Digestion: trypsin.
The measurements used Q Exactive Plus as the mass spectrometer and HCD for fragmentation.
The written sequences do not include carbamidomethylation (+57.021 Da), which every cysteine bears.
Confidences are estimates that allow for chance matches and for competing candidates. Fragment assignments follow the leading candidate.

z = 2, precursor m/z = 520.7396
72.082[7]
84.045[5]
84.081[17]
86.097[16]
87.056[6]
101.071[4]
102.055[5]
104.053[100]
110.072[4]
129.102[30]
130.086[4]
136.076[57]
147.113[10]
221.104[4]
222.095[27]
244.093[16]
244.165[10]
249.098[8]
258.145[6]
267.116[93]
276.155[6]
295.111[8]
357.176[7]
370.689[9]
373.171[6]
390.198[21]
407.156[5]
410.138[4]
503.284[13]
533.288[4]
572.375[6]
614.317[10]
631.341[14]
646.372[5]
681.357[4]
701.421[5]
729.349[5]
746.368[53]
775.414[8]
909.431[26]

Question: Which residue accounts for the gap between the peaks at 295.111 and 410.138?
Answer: Between the peaks lies a gap of 115.027, matching aspartate (D), for which the residue mass is 115.027.

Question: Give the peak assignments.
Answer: 84.045 [imm E-18]; 84.081 [imm K-17]; 86.097 [imm L/I]; 87.056 [imm N]; 101.071 [imm Q]; 102.055 [imm E]; 104.053 [imm M]; 129.102 [y1-18]; 130.086 [y1-17]; 136.076 [imm Y]; 147.113 [y1]; 244.093 [internal DQ]; 258.145 [y2-18]; 267.116 [a2]; 276.155 [y2]; 295.111 [b2]; 357.176 [internal DQL]; 373.171 [y3-17]; 390.198 [y3]; 407.156 [internal YDQ]; 410.138 [b3]; 503.284 [y4]; 614.317 [y5-17]; 631.341 [y5]; 746.368 [y6]; 909.431 [y7]

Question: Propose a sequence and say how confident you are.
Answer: MYDQLNEK - high

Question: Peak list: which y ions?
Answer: y1, y2, y3, y4, y5, y6 and y7.

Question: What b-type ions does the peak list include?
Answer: b2 and b3.

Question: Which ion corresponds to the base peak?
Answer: That peak, m/z 104.053, is imm M: the immonium ion of methionine.